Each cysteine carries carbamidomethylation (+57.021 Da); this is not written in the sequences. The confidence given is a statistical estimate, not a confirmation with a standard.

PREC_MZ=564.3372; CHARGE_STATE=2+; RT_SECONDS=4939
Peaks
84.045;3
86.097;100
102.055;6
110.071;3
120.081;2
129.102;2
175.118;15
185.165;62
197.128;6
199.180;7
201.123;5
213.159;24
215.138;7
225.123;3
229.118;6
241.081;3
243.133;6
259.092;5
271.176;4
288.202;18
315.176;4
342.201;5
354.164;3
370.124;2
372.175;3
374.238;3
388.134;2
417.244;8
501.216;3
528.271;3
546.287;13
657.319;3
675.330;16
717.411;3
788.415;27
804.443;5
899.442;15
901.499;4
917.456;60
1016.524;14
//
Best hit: IIPSTLELGGK
How sure: 90%
Alternatives: none
PTMs: none
Precursor error: +0.1 ppm
Bonds covered: 4 of 10
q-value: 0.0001
Taxon: Schistosoma mansoni
Neutral mass: 1126.660 Da
Order not shown by the fragments: T5-E7, L8-K11
Annotation: 374.238 (y4); 717.411 (y7); 804.443 (y8); 901.499 (y9); 129.102 (y1-H2O); 199.180 (a2); 84.045 (Imm-E-H2O); 86.097 (Imm-L/I); 102.055 (Imm-E)
Looks chimeric with: IVELEEELR [z=2] - 175.118 (y1); 213.159 (b2); 288.202 (y2); 342.201 (b3); 417.244 (y3); 546.287 (y4); 675.330 (y5); 788.415 (y6); 917.456 (y7); 1016.524 (y8)

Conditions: The sample was taken from Schistosoma mansoni. The sample: material: male head; time: adult, 45 days after mouse infection; sex: male. Proteins were digested with trypsin.